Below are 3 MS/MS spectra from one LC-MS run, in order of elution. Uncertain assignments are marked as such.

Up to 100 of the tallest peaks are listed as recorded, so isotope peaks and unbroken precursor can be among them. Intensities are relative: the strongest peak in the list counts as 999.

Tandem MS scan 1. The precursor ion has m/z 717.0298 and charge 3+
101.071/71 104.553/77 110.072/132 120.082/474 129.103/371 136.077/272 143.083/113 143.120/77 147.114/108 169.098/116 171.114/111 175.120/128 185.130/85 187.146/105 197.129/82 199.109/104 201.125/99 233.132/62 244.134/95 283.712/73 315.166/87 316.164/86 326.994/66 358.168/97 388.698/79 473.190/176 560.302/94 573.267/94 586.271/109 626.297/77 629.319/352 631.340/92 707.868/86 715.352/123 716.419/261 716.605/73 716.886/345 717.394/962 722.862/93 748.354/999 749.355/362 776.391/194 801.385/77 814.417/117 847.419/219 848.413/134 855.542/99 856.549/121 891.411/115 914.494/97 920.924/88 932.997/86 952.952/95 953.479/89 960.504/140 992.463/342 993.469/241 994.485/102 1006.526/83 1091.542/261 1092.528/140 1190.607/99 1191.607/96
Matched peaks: 175.12 = y1 +R; 629.32 = y5; 315.17 = y5 2+; 776.39 = y6 +F; 388.70 = y6 2+; 891.41 = y7 +D; 992.46 = y8 +T; 1091.54 = y9 +V; 1190.61 = y10 +V; 143.08 = b2 +AA; 244.13 = b3 +T; 715.35 = y13-H2O 2+; 994.49 = y19-H2O 2+; 573.27 = PAFAAD internal; 110.07 = immonium H; 120.08 = immonium F; 136.08 = immonium Y; 993.47 = y8 13C; 1191.61 = y10 13C
Proposed peptide: AATPAFAADAAVVTDFPYGHR at M+1
Confidence in the match: 0.90
Intensity explained: 32% | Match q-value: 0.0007

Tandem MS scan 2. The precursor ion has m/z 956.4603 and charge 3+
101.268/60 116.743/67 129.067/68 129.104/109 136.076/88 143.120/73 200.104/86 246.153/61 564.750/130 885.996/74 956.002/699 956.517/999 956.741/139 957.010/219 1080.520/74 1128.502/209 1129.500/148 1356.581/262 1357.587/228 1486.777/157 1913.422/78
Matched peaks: 1128.50 = y10; 564.75 = y10 2+; 1356.58 = y12 +PM; 129.07 = b2 +GA; 200.10 = b3 +A; 129.10 = y1-H2O; 1129.50 = y10 13C; 1357.59 = y12 13C
Proposed peptide: GAAVDVTLIDAAGNELPMPSGFDDFSEK at M+1
Confidence in the match: 0.60

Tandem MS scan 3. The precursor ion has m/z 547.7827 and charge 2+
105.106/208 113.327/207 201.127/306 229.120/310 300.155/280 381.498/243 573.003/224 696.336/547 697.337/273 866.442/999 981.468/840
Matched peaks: 696.34 = y6; 866.44 = y8 +AV; 981.47 = y9 +D; 229.12 = b2 +ID; 300.16 = b3 +A; 201.13 = a2; 697.34 = y6 13C
Proposed peptide: IDAVWGELGL + a sodium ion in place of a proton (+21.982 Da) (site open)
Confidence in the match: 0.40

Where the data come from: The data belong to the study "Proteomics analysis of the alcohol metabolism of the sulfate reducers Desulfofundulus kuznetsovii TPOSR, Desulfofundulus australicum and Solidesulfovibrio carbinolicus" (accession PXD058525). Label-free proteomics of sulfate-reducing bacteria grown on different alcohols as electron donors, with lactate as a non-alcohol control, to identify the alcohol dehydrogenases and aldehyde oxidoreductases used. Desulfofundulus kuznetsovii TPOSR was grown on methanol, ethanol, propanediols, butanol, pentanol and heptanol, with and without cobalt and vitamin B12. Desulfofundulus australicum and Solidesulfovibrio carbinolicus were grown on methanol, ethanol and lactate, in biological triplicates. Conditions of this sample: material: cells; genotype: wild type; treatment: electron donor: methanol; dose: 20 mM; medium: sulfate basal medium with cobalt and vitamin B12; time: mid-exponential phase. Digest: trypsin. Acquisition details: instrument Orbitrap Exploris 480, fragmentation HCD.